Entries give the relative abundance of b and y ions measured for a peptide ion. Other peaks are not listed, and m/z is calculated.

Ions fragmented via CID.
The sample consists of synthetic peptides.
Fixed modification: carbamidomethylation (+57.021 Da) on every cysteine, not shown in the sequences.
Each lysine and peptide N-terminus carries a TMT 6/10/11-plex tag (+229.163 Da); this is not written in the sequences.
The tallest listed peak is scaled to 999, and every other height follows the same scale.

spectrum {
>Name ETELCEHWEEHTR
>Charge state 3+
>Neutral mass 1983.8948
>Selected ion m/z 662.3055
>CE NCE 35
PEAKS
* 564.76=999 [b7++]
* 857.39=929 [y6+]
* 991.46=669 [b6+]
* 671.31=470 [y5+]
* 786.85=460 [b10++]
* 589.30=450 [b3+]
* 497.73=380 [y7++]
* 542.27=380 [y4+]
* 722.32=360 [b9++]
* 702.39=310 [b4+]
* 642.26=260 [y9++]
* 413.23=240 [y3+]
* 698.81=230 [y10++]
* 862.42=210 [b5+]
* 994.45=200 [y7+]
* 855.38=140 [b11++]
* 905.90=110 [b12++]
* 1128.52=80 [b7+]
* 429.20=50 [y6++]
* 813.85=50 [y12++]
* 276.17=40 [y2+]
* 359.21=40 [b1+]
* 562.25=40 [y8++]
* 1123.49=40 [y8+]
* 460.26=30 [b2+]
}

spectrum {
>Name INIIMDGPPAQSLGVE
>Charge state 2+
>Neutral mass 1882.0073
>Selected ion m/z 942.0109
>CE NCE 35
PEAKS
* 814.51=999 [b5+]
* 897.47=999 [y9+]
* 986.55=999 [b7+]
* 683.47=856 [b4+]
* 1200.56=714 [y12+]
* 632.33=428 [y6+]
* 929.53=428 [b6+]
* 1069.52=428 [y11+]
* 1251.70=428 [b10+]
* 1379.76=428 [b11+]
* 570.38=285 [b3+]
* 954.49=285 [y10+]
* 504.27=143 [y5+]
* 1313.64=143 [y13+]
}

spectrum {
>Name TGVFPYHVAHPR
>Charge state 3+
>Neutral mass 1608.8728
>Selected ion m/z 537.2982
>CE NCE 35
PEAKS
* 516.28=999 [b7++]
* 480.27=833 [y4+]
* 579.34=796 [y5+]
* 634.38=611 [b4+]
* 894.49=537 [b6+]
* 358.70=444 [y6++]
* 488.76=426 [y8++]
* 565.81=351 [b8++]
* 487.31=296 [b3+]
* 601.33=296 [b9++]
* 716.40=296 [y6+]
* 669.86=222 [b10++]
* 272.17=185 [y2+]
* 409.23=185 [y3+]
* 562.29=111 [y9++]
* 175.12=55 [y1+]
* 879.46=55 [y7+]
* 976.51=55 [y8+]
* 640.34=37 [y11++]
* 731.43=37 [b5+]
* 240.64=19 [y4++]
* 331.22=19 [b1+]
* 718.39=19 [b11++]
}

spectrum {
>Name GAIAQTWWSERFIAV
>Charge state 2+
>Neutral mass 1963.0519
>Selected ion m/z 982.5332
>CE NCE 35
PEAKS
* 888.48=999 [b13++]
* 923.99=940 [b14++]
* 831.93=705 [b12++]
* 758.40=509 [b11++]
* 670.41=274 [b5+]
* 471.31=255 [b3+]
* 771.46=255 [b6+]
* 957.54=235 [b7+]
* 1493.75=235 [y12+]
* 1294.66=215 [y10+]
* 542.35=196 [b4+]
* 821.45=196 [y7+]
* 605.38=176 [y5+]
* 1007.53=157 [y8+]
* 1143.61=157 [b8+]
* 358.23=137 [b2+]
* 1193.61=137 [y9+]
* 1359.69=137 [b10+]
* 1422.72=118 [y11+]
* 839.44=98 [y14++]
* 1606.84=98 [y13+]
* 734.42=78 [y6+]
* 287.19=59 [b1+]
* 711.86=59 [y11++]
* 1230.65=39 [b9+]
* 1677.87=39 [y14+]
* 803.92=20 [y13++]
}

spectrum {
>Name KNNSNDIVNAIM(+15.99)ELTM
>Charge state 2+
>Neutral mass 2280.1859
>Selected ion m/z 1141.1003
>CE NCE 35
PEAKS
* 959.51=999 [b13++]
* 1016.59=796 [b5+]
* 821.47=594 [b11++]
* 764.93=550 [b10++]
* 1066.57=376 [b15++]
* 1343.77=304 [b8+]
* 894.99=275 [b12++]
* 1244.70=203 [b7+]
* 1641.93=174 [b11+]
* 729.41=130 [b9++]
* 1131.62=130 [b6+]
* 1457.81=116 [b9+]
* 1528.85=116 [b10+]
* 672.39=87 [b8++]
* 1037.50=72 [y9+]
* 587.43=58 [b1+]
* 902.55=58 [b4+]
* 815.51=43 [b3+]
* 640.27=29 [y5+]
* 701.47=29 [b2+]
* 938.43=29 [y8+]
* 1580.73=29 [y14+]
* 1265.61=14 [y11+]
}

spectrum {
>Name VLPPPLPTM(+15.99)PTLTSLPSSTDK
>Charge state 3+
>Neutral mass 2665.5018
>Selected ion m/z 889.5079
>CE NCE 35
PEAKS
* 863.47=999 [y6+]
* 846.57=500 [b6+]
* 1191.70=240 [b9+]
* 862.45=120 [y14++]
* 738.41=110 [y12++]
* 910.98=110 [y15++]
* 976.55=110 [y7+]
* 442.32=100 [b2+]
* 1063.58=80 [y8+]
* 376.28=60 [y1+]
* 1164.63=60 [y9+]
* 592.35=40 [y3+]
* 679.38=40 [y4+]
* 329.24=30 [b1+]
* 432.24=30 [y6++]
* 488.78=30 [y7++]
* 491.30=30 [y2+]
* 733.48=30 [b5+]
* 766.41=30 [y5+]
* 811.93=30 [y13++]
* 1044.67=30 [b8+]
* 1064.57=30 [y18++]
* 1113.10=30 [y19++]
* 639.36=20 [y10++]
* 689.89=20 [y11++]
* 943.62=20 [b7+]
* 1475.82=20 [y12+]
* 532.30=10 [y8++]
* 539.38=10 [b3+]
* 582.82=10 [y9++]
* 636.43=10 [b4+]
* 1016.05=10 [y17++]
* 1169.64=10 [y20++]
* 1804.05=10 [b15+]
}